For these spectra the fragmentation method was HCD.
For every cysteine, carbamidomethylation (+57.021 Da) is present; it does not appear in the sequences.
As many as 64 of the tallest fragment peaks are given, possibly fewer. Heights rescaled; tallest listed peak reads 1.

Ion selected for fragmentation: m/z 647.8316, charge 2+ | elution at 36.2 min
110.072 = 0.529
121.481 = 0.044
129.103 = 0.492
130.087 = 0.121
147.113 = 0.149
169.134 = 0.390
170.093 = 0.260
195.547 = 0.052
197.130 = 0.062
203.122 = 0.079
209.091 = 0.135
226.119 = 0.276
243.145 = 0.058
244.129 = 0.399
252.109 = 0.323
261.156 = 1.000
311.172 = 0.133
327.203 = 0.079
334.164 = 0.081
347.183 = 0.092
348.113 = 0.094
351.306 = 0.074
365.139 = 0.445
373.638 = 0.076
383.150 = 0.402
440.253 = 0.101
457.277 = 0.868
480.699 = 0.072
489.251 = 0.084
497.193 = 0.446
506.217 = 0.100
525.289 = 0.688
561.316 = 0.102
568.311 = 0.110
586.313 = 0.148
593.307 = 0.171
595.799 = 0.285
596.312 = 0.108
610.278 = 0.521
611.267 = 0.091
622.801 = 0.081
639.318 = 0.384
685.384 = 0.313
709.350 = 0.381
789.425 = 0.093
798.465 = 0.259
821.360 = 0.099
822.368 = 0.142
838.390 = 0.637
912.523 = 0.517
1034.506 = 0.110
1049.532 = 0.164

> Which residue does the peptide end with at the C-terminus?
Lysine [K].

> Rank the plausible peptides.
NMHNLVEPVNK
ID confidence: 0.99
Other possibilities: -

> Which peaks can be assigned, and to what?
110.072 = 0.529 [immonium H]
121.481 = 0.044 [unknown]
129.103 = 0.492 [y1-H2O]
130.087 = 0.121 [y1-NH3]
147.113 = 0.149 [y1]
169.134 = 0.390 [int. PV-CO]
170.093 = 0.260 [unknown]
195.547 = 0.052 [unknown]
197.130 = 0.062 [int. PV]
203.122 = 0.079 [unknown]
209.091 = 0.135 [unknown]
226.119 = 0.276 [unknown]
243.145 = 0.058 [y2-H2O]
244.129 = 0.399 [y2-NH3]
252.109 = 0.323 [int. HN]
261.156 = 1.000 [y2]
311.172 = 0.133 [int. PVN]
327.203 = 0.079 [int. NLV]
334.164 = 0.081 [unknown]
347.183 = 0.092 [unknown]
348.113 = 0.094 [unknown]
351.306 = 0.074 [unknown]
365.139 = 0.445 [b3-H2O]
373.638 = 0.076 [unknown]
383.150 = 0.402 [b3]
440.253 = 0.101 [y4-NH3]
457.277 = 0.868 [y4]
480.699 = 0.072 [unknown]
489.251 = 0.084 [unknown]
497.193 = 0.446 [b4]
506.217 = 0.100 [unknown]
525.289 = 0.688 [y9(2+)]
561.316 = 0.102 [unknown]
568.311 = 0.110 [y5-H2O]
586.313 = 0.148 [y5]
593.307 = 0.171 [unknown]
595.799 = 0.285 [unknown]
596.312 = 0.108 [unknown]
610.278 = 0.521 [b5]
611.267 = 0.091 [unknown]
622.801 = 0.081 [unknown]
639.318 = 0.384 [precursor-NH3(2+)]
685.384 = 0.313 [y6]
709.350 = 0.381 [b6]
789.425 = 0.093 [unknown]
798.465 = 0.259 [y7]
821.360 = 0.099 [b7-NH3]
822.368 = 0.142 [unknown]
838.390 = 0.637 [b7]
912.523 = 0.517 [y8]
1034.506 = 0.110 [b9]
1049.532 = 0.164 [unknown]

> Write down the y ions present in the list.
y1, y2, y4, y5, y6, y7, y8 and y9.

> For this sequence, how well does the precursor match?
Expected m/z 647.8323; deviation -1.0 ppm.

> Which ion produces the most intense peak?
The ion y2 accounts for m/z 261.156: the last 2 residues (NK), charge 1+.